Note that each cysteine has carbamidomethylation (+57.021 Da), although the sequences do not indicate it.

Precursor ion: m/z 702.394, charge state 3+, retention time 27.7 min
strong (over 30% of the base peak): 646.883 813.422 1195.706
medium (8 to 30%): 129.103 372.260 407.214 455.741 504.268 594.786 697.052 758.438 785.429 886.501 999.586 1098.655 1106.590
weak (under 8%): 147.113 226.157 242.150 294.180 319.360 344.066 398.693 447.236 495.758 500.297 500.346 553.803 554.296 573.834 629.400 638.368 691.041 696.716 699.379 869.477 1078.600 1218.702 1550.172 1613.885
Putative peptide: LQREATNPPVIQEEKPKK
Reliability: very strong, 99%
Bond coverage: 11 of 17; Observed mass: 2104.160 Da; Order not shown by the fragments: L1-Q2, R3-T6, E14-K15, P16-K17
What each peak is:
ion	m/z
y1-18	129.10
y1	147.11
internal KP	226.16
b2	242.15
internal PPV	294.18
y3	372.26
b7^2	407.21
b8^2	455.74
b9-17^2	495.76
y8^2	500.30
b9^2	504.27
b10^2	553.80
y5	629.40
y11-17^2	638.37
y11^2	646.88
precursor-17^3	696.72
precursor-17^3 13C	697.05
b6	699.38
y6	758.44
a7	785.43
b7	813.42
y7-17	869.48
y7	886.50
y8	999.59
a10	1078.60
y9	1098.66
b10	1106.59
y10	1195.71

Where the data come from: Species: Homo sapiens. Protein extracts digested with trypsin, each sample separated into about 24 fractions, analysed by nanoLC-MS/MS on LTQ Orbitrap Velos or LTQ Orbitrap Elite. The experiment used HCD for fragmentation.